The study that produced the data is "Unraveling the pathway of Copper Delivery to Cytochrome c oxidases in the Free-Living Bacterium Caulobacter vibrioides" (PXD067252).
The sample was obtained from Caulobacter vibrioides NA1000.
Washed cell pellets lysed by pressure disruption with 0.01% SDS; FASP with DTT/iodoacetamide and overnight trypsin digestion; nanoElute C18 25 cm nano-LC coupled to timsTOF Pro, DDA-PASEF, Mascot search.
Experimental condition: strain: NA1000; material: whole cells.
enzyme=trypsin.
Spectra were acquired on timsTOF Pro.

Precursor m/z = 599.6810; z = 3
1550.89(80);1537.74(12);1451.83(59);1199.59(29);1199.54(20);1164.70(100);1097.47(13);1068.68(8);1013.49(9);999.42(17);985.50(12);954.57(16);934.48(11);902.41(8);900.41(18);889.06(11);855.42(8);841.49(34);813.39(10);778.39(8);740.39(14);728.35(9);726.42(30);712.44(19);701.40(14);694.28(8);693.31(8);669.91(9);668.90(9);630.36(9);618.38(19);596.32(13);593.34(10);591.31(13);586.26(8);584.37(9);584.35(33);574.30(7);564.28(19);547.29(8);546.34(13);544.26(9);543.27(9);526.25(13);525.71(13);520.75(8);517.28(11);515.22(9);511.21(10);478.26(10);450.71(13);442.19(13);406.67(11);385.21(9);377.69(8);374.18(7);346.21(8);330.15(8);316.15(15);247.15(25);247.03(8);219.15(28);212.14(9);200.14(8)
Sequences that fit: {"VFVDTAPLLEKPLAQR": "99%"}
Modifications: none; Elemental formula: C83H137N21O23; Error: +0.9 ppm; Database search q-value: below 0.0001; Source protein: Epoxyqueuosine reductase (queG, A0A0H3CD15); Protein's organism: Caulobacter vibrioides; Order not fixed by the main ion series: V1-F2, P7-L8, P12-R16
Interpreted peaks: a(2)+ = 219.15, b(2)+ = 247.15, int. VDT = 316.15, b(3)+ = 346.21, y(5)+ = 584.35, y(11)++ = 618.38, y(12)++ = 668.90, y(6)+ = 712.44, y(13)++ = 726.42, y(7)+ = 841.49, y(8)+ = 954.57, y(10)+ = 1164.70, y(13)+ = 1451.83, y(14)+ = 1550.89